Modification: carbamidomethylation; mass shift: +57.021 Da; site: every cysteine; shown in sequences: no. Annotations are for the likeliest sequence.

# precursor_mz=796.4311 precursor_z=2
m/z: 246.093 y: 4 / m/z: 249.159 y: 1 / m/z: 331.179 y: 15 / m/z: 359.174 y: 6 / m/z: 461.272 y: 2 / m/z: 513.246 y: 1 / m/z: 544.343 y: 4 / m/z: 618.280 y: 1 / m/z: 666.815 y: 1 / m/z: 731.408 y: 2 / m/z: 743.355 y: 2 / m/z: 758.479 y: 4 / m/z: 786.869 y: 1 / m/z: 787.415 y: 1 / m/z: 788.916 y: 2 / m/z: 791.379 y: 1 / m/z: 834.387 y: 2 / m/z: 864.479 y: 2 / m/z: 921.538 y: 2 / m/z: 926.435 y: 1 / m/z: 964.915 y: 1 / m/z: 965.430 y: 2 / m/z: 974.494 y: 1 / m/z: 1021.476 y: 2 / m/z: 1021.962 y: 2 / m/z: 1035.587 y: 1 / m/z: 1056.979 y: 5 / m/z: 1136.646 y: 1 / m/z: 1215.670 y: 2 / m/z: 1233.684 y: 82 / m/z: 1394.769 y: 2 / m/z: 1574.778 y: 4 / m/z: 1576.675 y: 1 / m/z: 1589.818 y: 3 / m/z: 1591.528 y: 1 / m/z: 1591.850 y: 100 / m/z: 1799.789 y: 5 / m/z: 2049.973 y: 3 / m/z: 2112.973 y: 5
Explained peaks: 544.343 y5, 758.479 y6 +K(+86.04), 921.538 y7 +Y, 461.272 y7^2, 1035.587 y8 +N, 1136.646 y9 +T, 1233.684 y10 +P, 246.093 b3 +MGG, 359.174 b4 +I, 834.387 b8, 1215.670 y10-H2O, 331.179 a4, 787.415 precursor-H2O^2, 1591.850 precursor
Ranked matches:
* MGGIPTNYK(+86.04)GQVLK 0.90
Modifications: hydroxyisobutyrylation on K9
Monoisotopic mass: 1590.8440 Da
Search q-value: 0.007
Taxon: Mus musculus

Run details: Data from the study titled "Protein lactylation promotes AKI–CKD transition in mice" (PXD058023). Organism: Mus musculus. The sample: material: kidney. Proteins were digested with trypsin. MS/MS acquired on timsTOF Pro. Charge deconvolution was applied to those fragments whose charge was readable.